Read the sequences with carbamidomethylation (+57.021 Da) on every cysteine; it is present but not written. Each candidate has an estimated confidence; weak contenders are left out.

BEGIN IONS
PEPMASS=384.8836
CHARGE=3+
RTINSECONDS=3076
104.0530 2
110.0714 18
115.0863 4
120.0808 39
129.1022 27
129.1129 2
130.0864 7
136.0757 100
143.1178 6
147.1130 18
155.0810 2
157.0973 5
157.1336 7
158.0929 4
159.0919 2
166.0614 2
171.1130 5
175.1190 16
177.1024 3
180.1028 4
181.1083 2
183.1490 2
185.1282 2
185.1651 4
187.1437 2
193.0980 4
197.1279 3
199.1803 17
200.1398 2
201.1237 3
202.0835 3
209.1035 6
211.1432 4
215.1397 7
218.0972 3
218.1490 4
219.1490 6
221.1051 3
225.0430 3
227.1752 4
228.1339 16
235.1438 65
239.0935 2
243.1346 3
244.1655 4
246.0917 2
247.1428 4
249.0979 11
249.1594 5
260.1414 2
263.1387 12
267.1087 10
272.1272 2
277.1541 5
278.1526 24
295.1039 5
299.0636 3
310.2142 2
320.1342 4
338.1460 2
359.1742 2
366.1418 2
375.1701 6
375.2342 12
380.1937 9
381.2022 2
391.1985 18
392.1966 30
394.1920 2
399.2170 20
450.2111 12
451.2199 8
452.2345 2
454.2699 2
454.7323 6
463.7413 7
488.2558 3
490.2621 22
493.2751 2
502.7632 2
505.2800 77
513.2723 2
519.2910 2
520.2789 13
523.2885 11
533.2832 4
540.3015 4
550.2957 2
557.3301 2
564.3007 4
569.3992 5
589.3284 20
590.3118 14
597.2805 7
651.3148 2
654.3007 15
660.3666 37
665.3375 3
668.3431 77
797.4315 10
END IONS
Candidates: {"LLEHAVDTVR": 0.99}
Modified residues: none
Formula: C50H85N15O16
Backbone bonds with an ion: 8 of 9
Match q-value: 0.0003
Observed mass: 1151.629 Da
Fragment annotation: 660.3666 (y6) | 490.2621 (y4) | 399.2170 (y7^2+) | 589.3284 (y5) | 110.0714 (imm. H) | 199.1803 (a2) | 175.1190 (y1) | 520.2789 (y9^2+) | 375.2342 (y3) | 797.4315 (y7) | 380.1937 (internal LEH) | 463.7413 (y8^2+) | 454.7323 (y8-18^2+) | 227.1752 (b2) | 320.1342 (internal EHA-18) | 247.1428 (b4^2+) | 158.0929 (y1-17) | 129.1129 (imm. R) | 338.1460 (internal EHA) | 493.2751 (b4)

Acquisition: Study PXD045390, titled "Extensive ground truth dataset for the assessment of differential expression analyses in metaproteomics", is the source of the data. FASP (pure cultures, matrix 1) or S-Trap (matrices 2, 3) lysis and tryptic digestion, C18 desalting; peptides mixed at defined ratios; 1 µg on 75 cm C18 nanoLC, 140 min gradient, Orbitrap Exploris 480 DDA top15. The proteins were cleaved with trypsin. MS2 spectra: HCD, acquired on Orbitrap Exploris 480.